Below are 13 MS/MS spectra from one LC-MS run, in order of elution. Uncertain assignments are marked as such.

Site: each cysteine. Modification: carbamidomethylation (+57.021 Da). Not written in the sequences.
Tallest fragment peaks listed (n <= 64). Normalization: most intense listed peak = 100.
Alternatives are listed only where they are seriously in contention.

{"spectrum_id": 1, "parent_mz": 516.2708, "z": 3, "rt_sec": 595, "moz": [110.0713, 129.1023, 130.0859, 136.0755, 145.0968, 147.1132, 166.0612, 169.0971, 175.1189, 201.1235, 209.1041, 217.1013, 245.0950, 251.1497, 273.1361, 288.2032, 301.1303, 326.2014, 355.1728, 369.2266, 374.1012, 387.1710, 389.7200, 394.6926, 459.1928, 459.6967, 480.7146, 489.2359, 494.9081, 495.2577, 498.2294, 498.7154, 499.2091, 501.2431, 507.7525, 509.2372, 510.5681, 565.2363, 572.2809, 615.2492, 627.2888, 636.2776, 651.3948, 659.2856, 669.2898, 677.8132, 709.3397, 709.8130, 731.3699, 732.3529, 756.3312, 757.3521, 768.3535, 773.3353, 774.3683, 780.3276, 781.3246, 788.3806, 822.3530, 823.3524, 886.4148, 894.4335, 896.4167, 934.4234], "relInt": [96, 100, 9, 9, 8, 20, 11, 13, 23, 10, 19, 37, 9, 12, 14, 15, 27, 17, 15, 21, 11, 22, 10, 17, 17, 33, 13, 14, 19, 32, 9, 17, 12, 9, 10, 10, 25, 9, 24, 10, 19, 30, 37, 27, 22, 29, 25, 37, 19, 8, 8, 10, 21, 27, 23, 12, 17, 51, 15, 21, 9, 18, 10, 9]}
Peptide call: TSDHEVVQPGKPPR - 90%
Monoisotopic mass: 1545.7900 Da
Bonds covered: 5 of 13
Protein's organism: Mus musculus
Peak assignments:
Imm-H 110.07
y6 651.39
y1 175.12
b6 669.29
b7 768.35
y3 369.23
y6^2 326.20
b8 896.42

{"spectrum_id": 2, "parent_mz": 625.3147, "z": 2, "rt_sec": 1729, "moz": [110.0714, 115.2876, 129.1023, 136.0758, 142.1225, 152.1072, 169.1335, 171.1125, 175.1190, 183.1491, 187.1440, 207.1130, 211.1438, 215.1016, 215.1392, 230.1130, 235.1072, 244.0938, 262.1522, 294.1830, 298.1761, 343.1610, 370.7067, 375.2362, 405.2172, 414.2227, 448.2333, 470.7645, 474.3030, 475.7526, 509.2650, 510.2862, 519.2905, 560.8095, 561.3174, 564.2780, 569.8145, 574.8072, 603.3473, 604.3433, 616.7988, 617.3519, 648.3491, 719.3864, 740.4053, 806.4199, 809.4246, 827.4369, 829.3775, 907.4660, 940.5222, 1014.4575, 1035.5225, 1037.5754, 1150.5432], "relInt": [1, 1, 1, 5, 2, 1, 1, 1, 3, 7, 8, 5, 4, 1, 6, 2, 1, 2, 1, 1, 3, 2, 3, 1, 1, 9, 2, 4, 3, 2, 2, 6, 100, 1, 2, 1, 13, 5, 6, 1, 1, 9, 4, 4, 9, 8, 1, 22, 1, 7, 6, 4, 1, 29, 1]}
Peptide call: VDQTSASILCR - 90%
Monoisotopic mass: 1248.6132 Da
Bonds covered: 9 of 10
Protein's organism: Mus musculus
Peak assignments:
y7 806.42
y8 907.47
y5 648.35
y6 719.39
y1 175.12
y3 448.23
y9-H2O^2 509.27
b3 343.16
y4 561.32
b2 215.10
y10 1150.54
y9 1035.52
precursor-NH3^2 616.80

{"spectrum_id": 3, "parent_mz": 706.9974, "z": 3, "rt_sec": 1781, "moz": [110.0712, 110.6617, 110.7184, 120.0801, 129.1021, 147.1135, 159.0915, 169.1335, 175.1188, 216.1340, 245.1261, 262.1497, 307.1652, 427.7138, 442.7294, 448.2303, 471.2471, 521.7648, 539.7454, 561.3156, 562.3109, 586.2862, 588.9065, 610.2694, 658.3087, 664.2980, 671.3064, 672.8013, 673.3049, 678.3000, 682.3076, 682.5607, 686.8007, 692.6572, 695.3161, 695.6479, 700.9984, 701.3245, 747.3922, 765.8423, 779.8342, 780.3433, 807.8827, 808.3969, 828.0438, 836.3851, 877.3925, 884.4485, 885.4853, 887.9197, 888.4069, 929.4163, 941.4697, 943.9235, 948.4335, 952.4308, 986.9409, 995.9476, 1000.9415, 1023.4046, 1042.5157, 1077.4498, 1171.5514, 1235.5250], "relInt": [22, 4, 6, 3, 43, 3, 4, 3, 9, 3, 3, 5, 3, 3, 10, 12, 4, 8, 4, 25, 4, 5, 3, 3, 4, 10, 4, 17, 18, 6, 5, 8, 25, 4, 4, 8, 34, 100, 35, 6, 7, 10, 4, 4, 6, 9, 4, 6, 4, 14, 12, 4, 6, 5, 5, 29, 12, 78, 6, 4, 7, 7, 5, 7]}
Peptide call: KSECSRAEETGHWLWSR - 99%
Monoisotopic mass: 2117.9701 Da
Bonds covered: 13 of 16
Peak assignments:
precursor-NH3^3 701.32
y16^2 995.95
y5 747.39
precursor-H2O^3 701.00
y15^2 952.43
y4 561.32
b12^2 686.80
Imm-H 110.07
y14^2 887.92
y3 448.23
y16-H2O^2 986.94
y16^3 664.30
y6^2 442.73
y1 175.12
b14^2 836.39
y8^2 521.76
b13^2 779.83
b9 1077.45
y8 1042.52
b11 1235.53
y7 941.47
y6 884.45
y9 1171.55
y15-NH3^2 943.92
b8 948.43
y2 262.15
y9^2 586.29
y7^2 471.25
Imm-W 159.09
b15^2 929.42
y13^2 807.88
b2 216.13
y2-NH3 245.13

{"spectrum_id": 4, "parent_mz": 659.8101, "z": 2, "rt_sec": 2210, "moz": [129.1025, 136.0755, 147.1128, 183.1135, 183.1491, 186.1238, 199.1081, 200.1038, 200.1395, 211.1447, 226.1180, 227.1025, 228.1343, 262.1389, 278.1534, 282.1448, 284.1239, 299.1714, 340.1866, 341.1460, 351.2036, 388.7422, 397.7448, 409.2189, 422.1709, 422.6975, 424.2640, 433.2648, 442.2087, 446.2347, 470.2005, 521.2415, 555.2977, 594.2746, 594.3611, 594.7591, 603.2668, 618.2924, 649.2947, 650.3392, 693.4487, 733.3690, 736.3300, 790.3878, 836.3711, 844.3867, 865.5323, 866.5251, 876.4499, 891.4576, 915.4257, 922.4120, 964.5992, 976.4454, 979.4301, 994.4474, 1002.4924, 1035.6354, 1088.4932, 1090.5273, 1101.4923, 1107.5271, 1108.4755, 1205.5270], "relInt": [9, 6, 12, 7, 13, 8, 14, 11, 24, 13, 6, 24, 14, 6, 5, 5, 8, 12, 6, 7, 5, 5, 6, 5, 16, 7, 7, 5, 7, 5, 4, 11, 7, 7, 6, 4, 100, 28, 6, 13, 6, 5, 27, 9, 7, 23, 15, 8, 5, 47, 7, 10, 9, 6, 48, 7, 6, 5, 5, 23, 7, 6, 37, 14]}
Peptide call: LPEGWSQVCDK - 99%
Monoisotopic mass: 1317.6023 Da
Bonds covered: 10 of 10
Protein's organism: Mus musculus
Peak assignments:
y10^2 603.27
y8 979.43
y9 1108.48
y6 736.33
internal PE 227.10
internal QV-CO 200.14
y3 422.17
internal QV 228.13
internal PE-CO 199.11
y10 1205.53
a2 183.15
b2 211.14
y1 147.11
y4 521.24
y7 922.41
y1-H2O 129.10
internal PEG 284.12
y2 262.14
b3 340.19
y5 649.29
internal PEGW 470.20
y10-NH3^2 594.76

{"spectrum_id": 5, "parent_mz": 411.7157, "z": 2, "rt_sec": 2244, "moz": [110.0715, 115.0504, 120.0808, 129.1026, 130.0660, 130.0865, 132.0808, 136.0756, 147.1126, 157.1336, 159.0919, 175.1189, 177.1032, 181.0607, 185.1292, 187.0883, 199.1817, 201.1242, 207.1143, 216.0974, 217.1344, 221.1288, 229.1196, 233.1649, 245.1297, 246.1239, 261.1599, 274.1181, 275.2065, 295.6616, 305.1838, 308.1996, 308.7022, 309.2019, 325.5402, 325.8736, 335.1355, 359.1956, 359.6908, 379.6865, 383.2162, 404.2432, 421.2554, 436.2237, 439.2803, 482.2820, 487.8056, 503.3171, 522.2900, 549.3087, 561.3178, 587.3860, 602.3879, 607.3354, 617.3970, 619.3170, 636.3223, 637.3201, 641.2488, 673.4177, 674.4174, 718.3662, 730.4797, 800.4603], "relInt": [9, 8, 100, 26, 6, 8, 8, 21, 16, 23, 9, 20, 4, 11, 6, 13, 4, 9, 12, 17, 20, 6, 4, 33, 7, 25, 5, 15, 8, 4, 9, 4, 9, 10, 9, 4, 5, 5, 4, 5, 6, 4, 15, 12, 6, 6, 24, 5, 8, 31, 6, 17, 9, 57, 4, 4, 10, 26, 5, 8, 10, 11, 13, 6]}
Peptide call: SWLMSAK - 90%
Monoisotopic mass: 821.4106 Da
Bonds covered: 4 of 6
Protein's organism: Mus musculus
Peak assignments:
y5 549.31
y1-H2O 129.10
a2 246.12
y1 147.11
b2 274.12
y4 436.22
y6-NH3 718.37
y3 305.18
y2-NH3 201.12
Imm-W 159.09
y1-NH3 130.09
y6-H2O^2 359.20

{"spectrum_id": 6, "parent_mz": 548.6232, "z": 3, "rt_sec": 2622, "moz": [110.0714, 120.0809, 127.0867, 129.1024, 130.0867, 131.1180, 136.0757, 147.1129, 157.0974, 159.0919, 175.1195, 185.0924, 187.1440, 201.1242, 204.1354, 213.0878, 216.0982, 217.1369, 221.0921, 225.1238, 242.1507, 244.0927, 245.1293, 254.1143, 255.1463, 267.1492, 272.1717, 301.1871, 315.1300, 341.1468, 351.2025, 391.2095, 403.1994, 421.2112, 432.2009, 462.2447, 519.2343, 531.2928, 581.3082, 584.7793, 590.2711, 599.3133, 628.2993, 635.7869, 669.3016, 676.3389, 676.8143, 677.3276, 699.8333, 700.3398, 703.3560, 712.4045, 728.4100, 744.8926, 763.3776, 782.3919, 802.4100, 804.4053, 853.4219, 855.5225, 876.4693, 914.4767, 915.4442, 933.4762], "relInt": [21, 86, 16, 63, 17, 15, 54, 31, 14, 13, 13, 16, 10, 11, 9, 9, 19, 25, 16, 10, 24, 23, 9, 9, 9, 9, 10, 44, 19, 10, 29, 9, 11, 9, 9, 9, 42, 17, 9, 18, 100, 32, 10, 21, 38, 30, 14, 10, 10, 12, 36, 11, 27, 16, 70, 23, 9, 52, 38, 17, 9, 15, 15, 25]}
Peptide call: LQQSAALQTLASCPR - 99%
Monoisotopic mass: 1642.8461 Da
Bonds covered: 10 of 14
Protein's organism: Mus musculus
Peak assignments:
y5 590.27
y7 804.41
y4 519.23
y6 703.36
b6 599.31
b2 242.15
y8-NH3 915.44
y1 175.12
b7 712.40
y2 272.17
b2-NH3 225.12
y3 432.20
b6-H2O 581.31
y2-NH3 255.15

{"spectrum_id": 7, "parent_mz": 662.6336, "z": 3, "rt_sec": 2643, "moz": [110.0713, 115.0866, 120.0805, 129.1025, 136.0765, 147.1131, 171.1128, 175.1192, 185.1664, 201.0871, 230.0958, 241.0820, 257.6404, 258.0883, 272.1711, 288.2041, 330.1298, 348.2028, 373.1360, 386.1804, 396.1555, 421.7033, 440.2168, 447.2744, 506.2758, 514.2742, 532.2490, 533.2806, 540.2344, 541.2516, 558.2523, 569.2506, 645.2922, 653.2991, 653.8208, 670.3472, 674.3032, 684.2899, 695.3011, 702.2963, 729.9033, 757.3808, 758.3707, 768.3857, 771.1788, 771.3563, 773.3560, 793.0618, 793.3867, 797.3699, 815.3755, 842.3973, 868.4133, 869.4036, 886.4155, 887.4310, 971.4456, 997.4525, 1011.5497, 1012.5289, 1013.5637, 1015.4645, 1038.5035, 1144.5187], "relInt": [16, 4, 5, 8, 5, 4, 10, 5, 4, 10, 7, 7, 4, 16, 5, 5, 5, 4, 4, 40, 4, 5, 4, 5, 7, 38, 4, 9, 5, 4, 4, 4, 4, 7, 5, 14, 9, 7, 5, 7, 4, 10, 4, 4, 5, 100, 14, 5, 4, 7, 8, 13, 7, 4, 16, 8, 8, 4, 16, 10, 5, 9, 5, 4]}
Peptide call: ESIQEDLAEEAPCPQGGR - 99%
Monoisotopic mass: 1984.8796 Da
Bonds covered: 9 of 17
Protein's organism: Mus musculus
Peak assignments:
y7 771.36
y7^2 386.18
y5 514.27
b8 886.42
y8 842.40
internal AE 201.09
b9 1015.46
y6 674.30
y9 971.45
b7 815.38
b6 702.30
b8-H2O 868.41
b7-H2O 797.37
b6-H2O 684.29
y1 175.12
y8^2 421.70
internal AEE 330.13
b8-NH3 869.40
b4-H2O 440.22
b10 1144.52
internal QED 373.14
b5-H2O 569.25
b9-H2O 997.45
y5^2 257.64

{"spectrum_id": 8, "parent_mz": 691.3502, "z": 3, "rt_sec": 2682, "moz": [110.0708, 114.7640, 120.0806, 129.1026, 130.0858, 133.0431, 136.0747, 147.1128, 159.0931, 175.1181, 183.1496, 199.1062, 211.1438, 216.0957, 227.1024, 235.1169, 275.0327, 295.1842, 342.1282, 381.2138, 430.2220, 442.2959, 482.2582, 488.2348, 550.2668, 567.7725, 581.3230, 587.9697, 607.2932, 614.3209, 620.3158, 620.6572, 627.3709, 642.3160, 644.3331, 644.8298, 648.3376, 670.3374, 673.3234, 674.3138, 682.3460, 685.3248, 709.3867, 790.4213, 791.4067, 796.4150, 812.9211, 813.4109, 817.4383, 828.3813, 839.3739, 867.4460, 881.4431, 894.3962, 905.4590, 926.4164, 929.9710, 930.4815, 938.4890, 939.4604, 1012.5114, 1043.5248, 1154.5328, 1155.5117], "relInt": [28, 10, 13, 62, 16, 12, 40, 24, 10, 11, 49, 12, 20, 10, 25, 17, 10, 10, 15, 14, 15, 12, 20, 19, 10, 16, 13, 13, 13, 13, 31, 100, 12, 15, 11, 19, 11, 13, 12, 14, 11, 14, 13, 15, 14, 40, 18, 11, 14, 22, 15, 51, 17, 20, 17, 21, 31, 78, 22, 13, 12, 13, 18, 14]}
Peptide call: KLSIGQYDNDAASQVTFSK - 99%
Monoisotopic mass: 2071.0222 Da
Bonds covered: 11 of 18
Protein's organism: Mus musculus
Peak assignments:
y1-H2O 129.10
y8 867.45
Imm-Y 136.07
y7 796.42
y1 147.11
y9 938.49
y4 482.26
b8 905.46
y1-NH3 130.09
b10^2 567.77
y3 381.21
y5 581.32
Imm-F 120.08
y6 709.39
b4 442.30
b13-H2O^2 673.32
b6 627.37

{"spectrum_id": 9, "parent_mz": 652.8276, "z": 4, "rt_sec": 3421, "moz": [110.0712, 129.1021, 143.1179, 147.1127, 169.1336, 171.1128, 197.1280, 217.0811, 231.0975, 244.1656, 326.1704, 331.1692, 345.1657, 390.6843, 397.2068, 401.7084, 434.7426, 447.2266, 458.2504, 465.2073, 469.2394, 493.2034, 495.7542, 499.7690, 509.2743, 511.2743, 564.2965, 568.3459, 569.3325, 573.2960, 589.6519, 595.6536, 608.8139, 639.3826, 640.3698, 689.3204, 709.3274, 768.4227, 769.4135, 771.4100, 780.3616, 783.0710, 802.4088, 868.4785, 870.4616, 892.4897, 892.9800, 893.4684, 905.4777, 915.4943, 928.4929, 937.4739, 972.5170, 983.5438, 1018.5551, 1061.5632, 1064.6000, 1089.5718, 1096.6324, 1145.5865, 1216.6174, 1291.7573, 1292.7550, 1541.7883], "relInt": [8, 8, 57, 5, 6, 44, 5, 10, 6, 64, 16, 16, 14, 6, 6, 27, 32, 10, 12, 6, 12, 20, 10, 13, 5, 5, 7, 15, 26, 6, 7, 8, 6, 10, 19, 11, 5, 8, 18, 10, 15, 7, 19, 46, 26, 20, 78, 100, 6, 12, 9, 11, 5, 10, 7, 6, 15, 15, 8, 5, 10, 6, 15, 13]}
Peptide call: DEQLLHLSSELESSHNQVQSISK - 60% / something unlisted - 40%
Peak assignments:
b12-NH3^2 689.32
a2 217.08
Imm-H 110.07
y1-H2O 129.10
y10^2 564.30
y1 147.11
Looks chimeric with: VAPEEHPVLLTEAPLNPK, charge 3, m/z 652.03; its peaks: b2 171.11, y2 244.17, b4 397.21, y5 568.35, y6 639.38, y7 768.42, b9 972.52, y12 1291.76

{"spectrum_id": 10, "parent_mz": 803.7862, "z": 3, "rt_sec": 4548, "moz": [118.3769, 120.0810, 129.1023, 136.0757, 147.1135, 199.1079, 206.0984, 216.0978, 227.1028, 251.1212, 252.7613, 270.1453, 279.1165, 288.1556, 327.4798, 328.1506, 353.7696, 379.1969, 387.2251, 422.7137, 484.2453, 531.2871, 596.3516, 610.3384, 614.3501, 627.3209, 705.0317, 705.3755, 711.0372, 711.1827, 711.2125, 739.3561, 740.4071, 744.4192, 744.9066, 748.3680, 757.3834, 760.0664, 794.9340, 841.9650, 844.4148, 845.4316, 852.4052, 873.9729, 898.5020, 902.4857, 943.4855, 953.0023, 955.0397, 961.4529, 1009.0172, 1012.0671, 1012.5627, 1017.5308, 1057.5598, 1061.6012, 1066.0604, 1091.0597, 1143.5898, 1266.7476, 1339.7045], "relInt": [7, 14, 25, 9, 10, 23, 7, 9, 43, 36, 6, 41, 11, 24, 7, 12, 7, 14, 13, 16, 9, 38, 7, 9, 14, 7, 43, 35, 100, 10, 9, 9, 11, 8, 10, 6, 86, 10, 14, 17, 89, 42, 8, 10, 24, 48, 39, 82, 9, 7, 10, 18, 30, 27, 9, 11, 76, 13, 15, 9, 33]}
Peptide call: SSLVNLLSQKPVSIVSPEPGTTR - 99%
Monoisotopic mass: 2408.3275 Da
Bonds covered: 11 of 22
Protein's organism: Mus musculus
Peak assignments:
y8 844.41
y7 757.38
b3-H2O 270.15
y9 943.49
y5 531.29
y13 1339.70
y19^2 iso1 1012.56
b3 288.16
y17^2 898.50
y19^2 1012.07
y16^2 841.97
y8^2 422.71
y11 1143.59
b6 614.35
y7^2 379.20
b4 387.23
y20^2 1061.60
b12 1266.75
b5-NH3 484.25
y18^2 955.04
b6-H2O 596.35

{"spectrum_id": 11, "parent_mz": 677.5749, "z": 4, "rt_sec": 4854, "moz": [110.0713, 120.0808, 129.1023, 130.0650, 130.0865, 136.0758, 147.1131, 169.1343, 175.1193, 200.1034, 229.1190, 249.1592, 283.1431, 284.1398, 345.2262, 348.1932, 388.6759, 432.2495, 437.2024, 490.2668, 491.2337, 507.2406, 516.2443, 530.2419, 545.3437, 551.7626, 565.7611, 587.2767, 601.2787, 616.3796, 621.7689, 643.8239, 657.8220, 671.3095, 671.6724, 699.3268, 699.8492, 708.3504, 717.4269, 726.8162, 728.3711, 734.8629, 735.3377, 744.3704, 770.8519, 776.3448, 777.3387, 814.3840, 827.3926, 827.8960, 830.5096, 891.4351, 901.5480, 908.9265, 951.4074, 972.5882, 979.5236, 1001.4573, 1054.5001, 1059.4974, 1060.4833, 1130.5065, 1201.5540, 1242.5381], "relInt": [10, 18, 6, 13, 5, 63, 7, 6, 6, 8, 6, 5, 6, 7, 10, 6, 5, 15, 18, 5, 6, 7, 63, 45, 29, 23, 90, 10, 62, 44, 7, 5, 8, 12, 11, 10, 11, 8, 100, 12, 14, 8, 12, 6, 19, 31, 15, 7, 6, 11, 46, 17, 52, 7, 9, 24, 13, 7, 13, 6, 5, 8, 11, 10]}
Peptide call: VYTHNLYYLAQVYQHMEMFEK - 90%
Monoisotopic mass: 2706.2611 Da
Bonds covered: 9 of 20
Protein's organism: Mus musculus
Peak assignments:
Imm-Y 136.08
y12^2 770.85
Imm-F 120.08
b7 891.44
b6 728.37
b8 1054.50
y11-NH3^2 726.82
y11^2 735.34
y10^2 671.31
y13^2 iso1 827.90
y9 1242.54
Imm-H 110.07
y7 951.41
y1 147.11
y9^2 621.77
y14^2 908.93
y1-H2O 129.10
y13^2 827.39
internal YLA 348.19
y1-NH3 130.09

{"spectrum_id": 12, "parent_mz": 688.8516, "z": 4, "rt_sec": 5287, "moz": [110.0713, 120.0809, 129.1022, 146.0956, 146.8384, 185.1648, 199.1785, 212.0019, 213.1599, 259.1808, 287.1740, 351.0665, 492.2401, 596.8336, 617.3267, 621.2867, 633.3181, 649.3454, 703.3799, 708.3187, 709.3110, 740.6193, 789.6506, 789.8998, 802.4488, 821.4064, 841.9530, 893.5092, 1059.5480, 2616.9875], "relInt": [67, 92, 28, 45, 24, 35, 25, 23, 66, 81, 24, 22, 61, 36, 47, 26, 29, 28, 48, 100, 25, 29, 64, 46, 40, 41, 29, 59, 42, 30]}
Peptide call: LVFFEVSPVSFHQVSEVLSEETSR - 60% / something unlisted - 40%
Peak assignments:
y6 708.32
Imm-F 120.08
Imm-H 110.07
b2 213.16
y4 492.24
y7 821.41
a2 185.16
y5 621.29

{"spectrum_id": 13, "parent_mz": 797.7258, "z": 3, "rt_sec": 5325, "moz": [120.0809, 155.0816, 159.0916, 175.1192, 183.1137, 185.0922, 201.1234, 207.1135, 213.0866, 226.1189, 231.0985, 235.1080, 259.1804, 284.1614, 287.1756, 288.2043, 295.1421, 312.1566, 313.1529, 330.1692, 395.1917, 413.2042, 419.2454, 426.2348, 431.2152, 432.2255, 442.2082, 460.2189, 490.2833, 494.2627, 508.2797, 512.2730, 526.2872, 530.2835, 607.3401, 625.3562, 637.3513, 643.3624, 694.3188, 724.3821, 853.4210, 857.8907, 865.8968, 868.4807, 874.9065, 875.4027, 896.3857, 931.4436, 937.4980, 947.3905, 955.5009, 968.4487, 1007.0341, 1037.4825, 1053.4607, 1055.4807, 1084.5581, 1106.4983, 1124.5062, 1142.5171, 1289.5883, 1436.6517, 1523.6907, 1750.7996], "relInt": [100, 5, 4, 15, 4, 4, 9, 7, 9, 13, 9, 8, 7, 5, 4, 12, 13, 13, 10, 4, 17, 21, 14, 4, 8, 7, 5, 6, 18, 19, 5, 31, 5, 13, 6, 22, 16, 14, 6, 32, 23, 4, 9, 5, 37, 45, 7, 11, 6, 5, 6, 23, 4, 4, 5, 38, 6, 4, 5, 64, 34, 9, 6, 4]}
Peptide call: ETVTVLPGASFFSSDESFAMIR - 99%
Monoisotopic mass: 2390.1464 Da
Bonds covered: 18 of 21
Protein's organism: Mus musculus
Peak assignments:
Imm-F 120.08
y10 1142.52
y16^2 iso1 875.40
y9 1055.48
y16^2 874.91
y11 1289.59
y6 724.38
b5-H2O 512.27
y7 853.42
y8 968.45
b6-H2O 625.36
b4-H2O 413.20
y4 490.28
y5 637.35
y1 175.12
y3 419.25
b6 643.36
b3-H2O 312.16
b5 530.28
internal PGA 226.12
y2 288.20
y17^2 931.44
internal PGAS 313.15
b2-H2O 213.09
y16-H2O^2 865.90
internal TV 201.12
y12 1436.65
b2 231.10
internal SF 235.11
b4 431.22
internal SF-CO 207.11
y13 1523.69
b10-H2O 937.50
internal PGASF 460.22
b11-H2O 1084.56
y10-H2O 1124.51
internal PG 155.08
b9 868.48
b3 330.17
internal TV-H2O 183.11
y9-H2O 1037.48

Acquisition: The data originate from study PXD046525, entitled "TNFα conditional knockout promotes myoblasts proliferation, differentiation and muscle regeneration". Sample: Mus musculus. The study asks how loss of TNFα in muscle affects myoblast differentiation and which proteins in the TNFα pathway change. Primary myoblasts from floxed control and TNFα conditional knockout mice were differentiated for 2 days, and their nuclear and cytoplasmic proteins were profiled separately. Conditions of this sample: material: primary myoblasts; genotype: floxed control (Tnf flox); time: 2 days differentiation; extract: cytoplasmic protein fraction. enzyme=trypsin. Run on Orbitrap Exploris 480, fragmented with HCD.